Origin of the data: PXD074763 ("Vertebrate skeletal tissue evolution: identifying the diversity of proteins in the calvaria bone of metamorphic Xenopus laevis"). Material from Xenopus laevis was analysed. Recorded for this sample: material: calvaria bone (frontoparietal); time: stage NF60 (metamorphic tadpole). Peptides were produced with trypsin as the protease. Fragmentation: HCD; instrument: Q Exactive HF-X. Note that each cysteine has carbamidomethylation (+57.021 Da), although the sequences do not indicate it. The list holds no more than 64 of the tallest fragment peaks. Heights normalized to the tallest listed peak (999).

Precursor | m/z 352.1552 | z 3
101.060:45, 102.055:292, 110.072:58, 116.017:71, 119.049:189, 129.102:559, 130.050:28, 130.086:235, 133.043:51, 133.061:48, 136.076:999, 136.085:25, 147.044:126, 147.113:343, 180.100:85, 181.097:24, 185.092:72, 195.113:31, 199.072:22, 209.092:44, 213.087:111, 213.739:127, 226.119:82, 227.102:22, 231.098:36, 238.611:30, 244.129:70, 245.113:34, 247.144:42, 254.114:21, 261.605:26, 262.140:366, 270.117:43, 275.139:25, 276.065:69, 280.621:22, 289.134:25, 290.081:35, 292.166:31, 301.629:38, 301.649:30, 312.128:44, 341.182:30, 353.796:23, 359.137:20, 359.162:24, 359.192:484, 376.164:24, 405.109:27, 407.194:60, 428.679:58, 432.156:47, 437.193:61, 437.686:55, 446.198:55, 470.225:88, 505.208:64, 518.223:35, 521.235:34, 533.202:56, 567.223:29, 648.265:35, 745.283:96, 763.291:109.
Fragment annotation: {"y1 +K": 147.113, "y2 +D": 262.140, "y3 +P": 359.192, "y3 2+": 180.100, "y5 +CE": 648.265, "y6 +D": 763.291, "y7 2+ +K": 446.198, "b2 +YK": 292.166, "b3 +D": 407.194, "b4 +C": 567.223, "y1-H2O": 129.102, "y1-NH3": 130.086, "y2-H2O": 244.129, "y2-NH3": 245.113, "y3-H2O": 341.182, "y4-H2O": 470.225, "y6-H2O": 745.283, "y7-H2O 2+": 437.193, "y7-NH3 2+": 437.686, "b2-NH3": 275.139, "int PD-CO": 185.092, "int EP-H2O": 209.092, "int PD": 213.087, "int EP": 227.102, "int DC": 276.065, "int CE": 290.081, "int DCE": 405.109, "int KDCE": 533.202, "immonium E": 102.055, "immonium C(cam)": 133.043, "immonium Y": 136.076}
Hits:
1. YKDCEPDK - 99%
Matched intensity: 75%; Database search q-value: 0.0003; Protein: Prothrombin (f2.S, Q6DFJ5); Organism: Xenopus laevis; Precursor neutral mass: 1053.444 Da